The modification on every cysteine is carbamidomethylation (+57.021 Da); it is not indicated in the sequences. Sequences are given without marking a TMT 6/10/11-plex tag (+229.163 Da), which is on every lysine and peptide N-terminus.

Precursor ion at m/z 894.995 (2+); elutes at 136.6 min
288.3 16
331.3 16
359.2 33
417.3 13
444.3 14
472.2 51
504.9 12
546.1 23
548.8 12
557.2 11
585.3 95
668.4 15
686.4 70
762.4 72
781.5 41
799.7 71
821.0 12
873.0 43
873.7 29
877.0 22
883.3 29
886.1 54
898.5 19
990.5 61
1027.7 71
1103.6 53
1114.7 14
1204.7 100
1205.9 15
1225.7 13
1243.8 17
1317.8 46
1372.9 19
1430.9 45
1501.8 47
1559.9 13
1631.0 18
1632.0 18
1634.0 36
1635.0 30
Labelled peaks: 288.3: y2; 331.3: a1; 359.2: b1; 417.3: y3; 444.3: a2; 472.2: b2; 546.1: y4; 557.2: a3; 585.3: b3; 668.4: b4-H2O; 686.4: b4; 762.4: y6; 781.5: b5-H2O; 799.7: b5; 886.1: p-H2O^2+; 898.5: b6; 990.5: y8; 1027.7: b7; 1103.6: y9; 1114.7: b8; 1204.7: y10; 1205.9: y10 iso1; 1225.7: b9-H2O; 1243.8: b9; 1317.8: y11; 1372.9: b10; 1430.9: y12; 1501.8: b11
Proposed peptide: ELLTLVESEEELR
Estimated confidence: secure
PTMs: only the fixed ones
Monoisotopic mass: 1787.9719 Da
Matched intensity: 80%
Bonds covered: 11 of 12
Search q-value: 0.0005
Protein's organism: Paratrimastix pyriformis
Measured neutral mass: 1787.975 Da
Cleavage: one end was not made by the enzyme

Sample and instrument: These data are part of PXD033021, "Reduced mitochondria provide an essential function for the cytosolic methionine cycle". Species of origin: Paratrimastix pyriformis. Recorded for this sample: material: cells; tmt channels: differential centrifugation subcellular fractions (LOPIT). The protease here was trypsin. Note that the data were acquired on Orbitrap Fusion with CID fragmentation. Fragment m/z values are accurate only to about 0.5.